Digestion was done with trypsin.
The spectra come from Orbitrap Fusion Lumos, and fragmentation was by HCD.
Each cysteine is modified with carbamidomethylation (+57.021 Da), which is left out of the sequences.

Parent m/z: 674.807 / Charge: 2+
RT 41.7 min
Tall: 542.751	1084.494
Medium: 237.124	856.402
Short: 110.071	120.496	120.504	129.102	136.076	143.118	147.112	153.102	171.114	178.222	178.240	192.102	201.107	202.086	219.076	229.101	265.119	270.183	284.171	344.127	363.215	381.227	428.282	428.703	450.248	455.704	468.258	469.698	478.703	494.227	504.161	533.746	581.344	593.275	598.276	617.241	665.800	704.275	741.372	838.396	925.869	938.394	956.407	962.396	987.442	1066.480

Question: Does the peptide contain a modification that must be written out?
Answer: No, none.

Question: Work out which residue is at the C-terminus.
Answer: K = lysine.

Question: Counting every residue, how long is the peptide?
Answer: 11 residues in total.

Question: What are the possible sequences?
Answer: YTPMDCISPHK
P(correct): 0.99
Alternatives: none

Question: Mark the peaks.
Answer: {"110.071": "imm H", "129.102": "y1-H2O", "136.076": "imm Y", "147.112": "y1", "201.107": "internal-PM-CO", "229.101": "internal-PM", "237.124": "a2", "265.119": "b2", "284.171": "y2", "344.127": "internal-PMD", "363.215": "y3-H2O", "381.227": "y3", "428.703": "y7++", "450.248": "y4-H2O", "468.258": "y4", "494.227": "y8++", "504.161": "internal-PMDC", "533.746": "y9-H2O++", "542.751": "y9++", "581.344": "y5", "593.275": "y10++", "617.241": "internal-PMDCI", "665.800": "precursor-H2O++", "704.275": "internal-PMDCIS", "741.372": "y6", "838.396": "y7-H2O", "856.402": "y7", "987.442": "y8", "1066.480": "y9-H2O", "1084.494": "y9"}